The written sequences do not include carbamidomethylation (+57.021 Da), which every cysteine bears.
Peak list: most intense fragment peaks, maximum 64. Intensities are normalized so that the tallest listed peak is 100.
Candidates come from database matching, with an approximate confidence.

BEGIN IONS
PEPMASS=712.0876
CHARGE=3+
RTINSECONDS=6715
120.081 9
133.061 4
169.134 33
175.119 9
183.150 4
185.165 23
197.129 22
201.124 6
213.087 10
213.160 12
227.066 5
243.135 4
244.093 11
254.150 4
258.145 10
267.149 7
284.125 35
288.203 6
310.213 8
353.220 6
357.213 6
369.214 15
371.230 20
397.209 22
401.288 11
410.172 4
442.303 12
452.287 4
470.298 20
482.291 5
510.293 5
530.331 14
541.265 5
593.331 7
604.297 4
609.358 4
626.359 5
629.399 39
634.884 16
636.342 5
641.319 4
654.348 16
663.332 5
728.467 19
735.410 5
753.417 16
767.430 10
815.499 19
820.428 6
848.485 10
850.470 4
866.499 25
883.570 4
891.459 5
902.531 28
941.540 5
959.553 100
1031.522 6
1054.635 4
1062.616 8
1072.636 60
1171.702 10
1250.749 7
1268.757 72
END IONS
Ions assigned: internal VP-CO (169.134), y1 (175.119), a2 (185.165), internal VP (197.129), internal VT (201.124), internal PD (213.087), b2 (213.160), internal EL (243.135), internal GVP (254.150), internal VTG (258.145), internal PDA (284.125), y2 (288.203), internal IPV (310.213), b4-H2O (353.220), internal VTGV (357.213), b4 (371.230), internal PDAI (397.209), y3 (401.288), a5 (442.303), b5-H2O (452.287), b5 (470.298), y4 (530.331), internal PDAIPV (593.331), y5 (629.399), y12 2+ (634.884), y6 (728.467), b8-H2O (735.410), b8 (753.417), y7 (815.499), b9-H2O (848.485), b9 (866.499), y8 (902.531), y9-H2O (941.540), y9 (959.553), y10-H2O (1054.635), b11 (1062.616), y10 (1072.636), y11 (1171.702), y12-H2O (1250.749), y12 (1268.757)
Proposed sequence: IVTGVPDAIPVIGSSVVELLR
Match confidence: high
Other contenders: -
Mods: none; Matched intensity: 83%; Protein match: Cytochrome b6 (petB, D5MAM0); Protein positions: 150-170; Observed mass: 2133.241 Da

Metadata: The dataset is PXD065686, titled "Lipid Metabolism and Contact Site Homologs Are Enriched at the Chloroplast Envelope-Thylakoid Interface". Sample species: Lathyrus oleraceus. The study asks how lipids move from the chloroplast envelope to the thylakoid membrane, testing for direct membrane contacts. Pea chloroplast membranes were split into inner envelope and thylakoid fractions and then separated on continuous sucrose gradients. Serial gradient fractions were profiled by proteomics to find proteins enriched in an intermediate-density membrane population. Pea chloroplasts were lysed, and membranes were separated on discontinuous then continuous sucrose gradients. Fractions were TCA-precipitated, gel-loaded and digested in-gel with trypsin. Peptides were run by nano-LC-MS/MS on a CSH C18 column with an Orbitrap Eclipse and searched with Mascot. Sample details: material: chloroplast membrane fraction; extract: sucrose gradient membrane fraction, in-gel tryptic digest. For digestion, trypsin was used. The measurements were made on Orbitrap Eclipse.